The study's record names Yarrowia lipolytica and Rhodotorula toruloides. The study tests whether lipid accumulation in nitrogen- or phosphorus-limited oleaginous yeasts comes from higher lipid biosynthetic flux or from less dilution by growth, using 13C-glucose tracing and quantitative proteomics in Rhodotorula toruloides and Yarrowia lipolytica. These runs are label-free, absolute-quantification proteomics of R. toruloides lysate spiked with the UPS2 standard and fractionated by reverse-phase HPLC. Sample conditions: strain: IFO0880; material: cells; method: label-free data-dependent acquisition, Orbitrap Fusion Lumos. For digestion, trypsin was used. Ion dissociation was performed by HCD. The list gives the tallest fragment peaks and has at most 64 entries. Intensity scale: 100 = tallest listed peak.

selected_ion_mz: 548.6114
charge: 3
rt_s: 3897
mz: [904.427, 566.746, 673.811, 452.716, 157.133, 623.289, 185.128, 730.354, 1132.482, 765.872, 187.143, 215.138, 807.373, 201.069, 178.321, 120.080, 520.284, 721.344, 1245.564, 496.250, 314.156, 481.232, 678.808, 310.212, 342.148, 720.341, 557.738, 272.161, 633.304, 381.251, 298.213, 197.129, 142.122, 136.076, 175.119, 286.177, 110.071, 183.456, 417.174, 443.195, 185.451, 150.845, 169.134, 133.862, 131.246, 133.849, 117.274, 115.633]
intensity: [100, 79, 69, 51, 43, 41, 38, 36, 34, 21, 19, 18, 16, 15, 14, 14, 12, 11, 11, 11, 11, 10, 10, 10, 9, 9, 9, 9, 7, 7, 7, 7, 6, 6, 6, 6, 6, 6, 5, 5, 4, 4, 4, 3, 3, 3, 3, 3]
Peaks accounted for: 175.119: y1, 496.250: y4, 633.304: y5, 720.341: y6, 807.373: y7, 904.427: y8, 452.716: y8(2+), 1132.482: y9, 566.746: y9(2+), 1245.564: y10, 623.289: y10(2+), 673.811: y11(2+), 730.354: y12(2+), 765.872: y13(2+), 185.128: b2, 298.213: b3, 557.738: y9-18(2+), 721.344: y12-18(2+), 381.251: b4-18, 157.133: a2, 187.143: internal LT-28, 197.129: internal LT-18, 215.138: internal LT, 286.177: internal ALT, 342.148: internal LC(nem), 443.195: internal TLC(nem), 110.071: imm(H), 120.080: imm(F)
Top candidate: LALTLC(nem)PSSHSSFR
Confidence: 99%
Other candidates: none
PTMs: N-ethylmaleimide on C6 | Elemental formula: C72H114N20O22S | Calculated mass: 1642.8137 Da | Precursor error: -0.8 ppm | Intensity explained: 83% | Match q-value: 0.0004 | Species: Rhodotorula toruloides | Residues whose order the peaks leave open: S11-F13